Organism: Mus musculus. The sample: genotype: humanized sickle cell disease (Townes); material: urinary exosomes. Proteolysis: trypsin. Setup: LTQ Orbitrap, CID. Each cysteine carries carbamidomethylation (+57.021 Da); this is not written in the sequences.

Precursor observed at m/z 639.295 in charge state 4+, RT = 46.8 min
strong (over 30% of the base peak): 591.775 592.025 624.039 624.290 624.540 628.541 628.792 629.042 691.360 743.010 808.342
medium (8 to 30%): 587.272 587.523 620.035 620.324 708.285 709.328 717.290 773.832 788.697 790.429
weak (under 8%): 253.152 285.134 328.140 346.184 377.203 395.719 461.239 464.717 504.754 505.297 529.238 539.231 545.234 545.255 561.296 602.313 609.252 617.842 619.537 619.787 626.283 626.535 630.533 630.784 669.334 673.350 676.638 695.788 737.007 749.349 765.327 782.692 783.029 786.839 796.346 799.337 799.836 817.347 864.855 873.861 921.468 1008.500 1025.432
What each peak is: 377.203 [y3 +TEK]; 505.297 [y4 +K]; 253.152 [y4(2+)]; 620.324 [y5 +D]; 691.360 [y6 +A]; 346.184 [y6(2+)]; 790.429 [y7 +V]; 395.719 [y7(2+)]; 921.468 [y8 +M]; 461.239 [y8(2+)]; 1008.500 [y9 +S]; 504.754 [y9(2+)]; 561.296 [y10(2+) +L]; 669.334 [y12(2+) +SE]; 749.349 [y13(2+) +C]; 709.328 [y18(3+)]; 743.010 [y19(3+) +T]; 788.697 [y20(3+) +H]; 591.775 [y20(4+)]; 328.140 [b2 +(carb)-FH]; 464.717 [b7(2+)]; 529.238 [b8(2+) +E]; 609.252 [b9(2+) +C]; 717.290 [b11(2+) +SE]; 773.832 [b12(2+) +L]; 817.347 [b13(2+) +S]; 545.234 [b13(3+)]; 1025.432 [b17(2+)]; 602.313 [y5-H2O]; 673.350 [y6-H2O]; 708.285 [b11-H2O(2+)]; 808.342 [b13-H2O(2+)]; 873.861 [b14-H2O(2+)]; 592.025 [y20(4+) isotope]
Rank 1: (carb)-FHTVRDEECSELSMVADKTEK
Estimated confidence: 0.80
Neutral mass: 2553.151 Da